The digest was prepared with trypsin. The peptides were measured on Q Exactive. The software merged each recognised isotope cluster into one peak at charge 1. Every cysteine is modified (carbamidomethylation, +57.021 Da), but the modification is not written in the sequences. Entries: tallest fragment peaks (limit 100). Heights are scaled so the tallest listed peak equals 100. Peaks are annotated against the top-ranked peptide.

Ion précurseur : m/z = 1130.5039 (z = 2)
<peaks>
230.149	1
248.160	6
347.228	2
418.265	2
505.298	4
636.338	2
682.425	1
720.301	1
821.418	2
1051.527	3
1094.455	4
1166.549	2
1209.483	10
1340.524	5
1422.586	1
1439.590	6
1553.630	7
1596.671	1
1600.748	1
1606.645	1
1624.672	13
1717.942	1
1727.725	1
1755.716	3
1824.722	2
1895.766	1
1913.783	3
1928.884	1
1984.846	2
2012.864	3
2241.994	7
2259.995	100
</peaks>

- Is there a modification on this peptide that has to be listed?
  No.

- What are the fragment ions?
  [(2259.995, "precursor"), (1624.672, "b14"), (1209.483, "b10"), (1553.630, "b13"), (1439.590, "b12"), (248.160, "y2"), (1340.524, "b11"), (1094.455, "b9"), (505.298, "y5"), (1755.716, "b15"), (1051.527, "y10"), (2012.864, "b18"), (1913.783, "b17"), (347.228, "y3"), (1824.722, "b16-H2O"), (418.265, "y4"), (1984.846, "a18"), (636.338, "y6"), (1166.549, "y11"), (821.418, "y8"), (1928.884, "y17"), (230.149, "y2-H2O"), (1596.671, "a14"), (1727.725, "a15"), (720.301, "b12++"), (1895.766, "b17-H2O"), (1600.748, "y14")]

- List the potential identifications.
  1. MAEQAERYDDMVNAMSAVTK, 99%

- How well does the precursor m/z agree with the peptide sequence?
  Calculation gives m/z 1130.5058, hence an error of -1.7 ppm.

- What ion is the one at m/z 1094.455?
  mz=1094.455; ion=b9; description=the first 9 residues (MAEQAERYD), charge 1+

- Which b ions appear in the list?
  b9, b10, b11, b12, b13, b14, b15, b17 and b18.